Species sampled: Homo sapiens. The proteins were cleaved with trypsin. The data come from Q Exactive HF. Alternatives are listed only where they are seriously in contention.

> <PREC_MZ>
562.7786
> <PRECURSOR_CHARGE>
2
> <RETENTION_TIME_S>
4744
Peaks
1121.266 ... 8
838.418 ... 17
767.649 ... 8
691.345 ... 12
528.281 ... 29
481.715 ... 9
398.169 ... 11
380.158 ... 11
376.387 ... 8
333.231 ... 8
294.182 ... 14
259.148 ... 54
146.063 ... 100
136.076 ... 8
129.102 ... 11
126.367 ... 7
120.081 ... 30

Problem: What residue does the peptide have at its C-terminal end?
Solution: Lysine, symbol K.

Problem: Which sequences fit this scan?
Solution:
1. [+42.0106]-MLFYSFFK [99%]

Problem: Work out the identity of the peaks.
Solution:
120.081 Imm-F
129.102 y(1)-H2O
136.076 Imm-Y
146.063 a(1)
259.148 a(2)
294.182 y(2)
380.158 internal-FYS-H2O
398.169 internal-FYS
528.281 y(4)
691.345 y(5)
838.418 y(6)

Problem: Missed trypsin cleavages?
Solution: Count: 0.

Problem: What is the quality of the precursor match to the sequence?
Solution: Since the calculated m/z is 562.7779, the error works out to +1.2 ppm.

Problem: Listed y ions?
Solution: y2, y4, y5 and y6.

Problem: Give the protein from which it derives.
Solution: U6 snRNA-associated Sm-like protein LSm2 (LSM2, Q9Y333), residues 1 to 8.